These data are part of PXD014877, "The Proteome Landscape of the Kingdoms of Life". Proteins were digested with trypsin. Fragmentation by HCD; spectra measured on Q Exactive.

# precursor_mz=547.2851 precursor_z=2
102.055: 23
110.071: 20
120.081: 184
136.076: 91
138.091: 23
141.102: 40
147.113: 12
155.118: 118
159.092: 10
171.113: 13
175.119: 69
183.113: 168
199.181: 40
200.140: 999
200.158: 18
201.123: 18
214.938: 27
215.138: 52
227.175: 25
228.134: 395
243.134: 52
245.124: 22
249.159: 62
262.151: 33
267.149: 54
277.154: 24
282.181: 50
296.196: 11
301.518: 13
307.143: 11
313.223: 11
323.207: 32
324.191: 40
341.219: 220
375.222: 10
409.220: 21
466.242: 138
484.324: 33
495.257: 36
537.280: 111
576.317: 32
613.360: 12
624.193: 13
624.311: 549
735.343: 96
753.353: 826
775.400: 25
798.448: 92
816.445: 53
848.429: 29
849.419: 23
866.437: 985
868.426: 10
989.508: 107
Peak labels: 175.12 y1 | 262.15 y2 | 409.22 y3 | 466.24 y4 | 537.28 y5 | 624.31 y6 | 753.35 y7 | 866.44 y8 | 228.13 b2 | 341.22 b3 | 245.12 y2-NH3 | 735.34 y7-H2O | 848.43 y8-H2O | 849.42 y8-NH3 | 323.21 b3-H2O | 324.19 b3-NH3 | 200.14 a2 | 313.22 a3 | 199.18 int(LL-CO) | 215.14 int(LE-CO) | 227.18 int(LL) | 243.13 int(LE) | 102.06 immonium E | 120.08 immonium F
Peptide call: NLLESAGFSR (0.99)
Cleavages seen: 8 of 9 | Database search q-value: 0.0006 | Measured neutral mass: 1092.556 Da | Order not fixed by the main ion series: N1-L2